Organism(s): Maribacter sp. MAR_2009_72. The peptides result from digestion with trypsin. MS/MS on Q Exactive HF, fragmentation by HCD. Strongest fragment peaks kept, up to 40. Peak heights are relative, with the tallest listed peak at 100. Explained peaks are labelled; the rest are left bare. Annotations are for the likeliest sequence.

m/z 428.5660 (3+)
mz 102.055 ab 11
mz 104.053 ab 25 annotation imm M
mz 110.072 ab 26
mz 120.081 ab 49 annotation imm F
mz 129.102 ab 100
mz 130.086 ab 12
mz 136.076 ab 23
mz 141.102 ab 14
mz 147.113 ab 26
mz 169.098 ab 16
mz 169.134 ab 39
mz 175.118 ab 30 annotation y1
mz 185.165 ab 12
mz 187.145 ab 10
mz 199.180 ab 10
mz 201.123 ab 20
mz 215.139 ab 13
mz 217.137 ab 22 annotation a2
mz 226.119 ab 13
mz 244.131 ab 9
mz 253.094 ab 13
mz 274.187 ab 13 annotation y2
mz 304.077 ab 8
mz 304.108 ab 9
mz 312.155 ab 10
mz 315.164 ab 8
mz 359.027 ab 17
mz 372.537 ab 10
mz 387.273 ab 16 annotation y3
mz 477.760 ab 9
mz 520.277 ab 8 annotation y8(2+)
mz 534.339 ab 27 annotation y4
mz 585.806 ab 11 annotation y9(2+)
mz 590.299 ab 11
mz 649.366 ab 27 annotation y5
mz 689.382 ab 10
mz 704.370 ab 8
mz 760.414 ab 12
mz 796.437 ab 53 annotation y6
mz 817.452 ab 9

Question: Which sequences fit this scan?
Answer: LMDKFDFIVR
Confidence: 99%
Lower-ranked matches: nothing close

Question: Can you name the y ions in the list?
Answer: y1, y2, y3, y4, y5, y6, y8 and y9.

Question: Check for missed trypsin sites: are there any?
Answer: Missed cleavage count: 1; located after K4.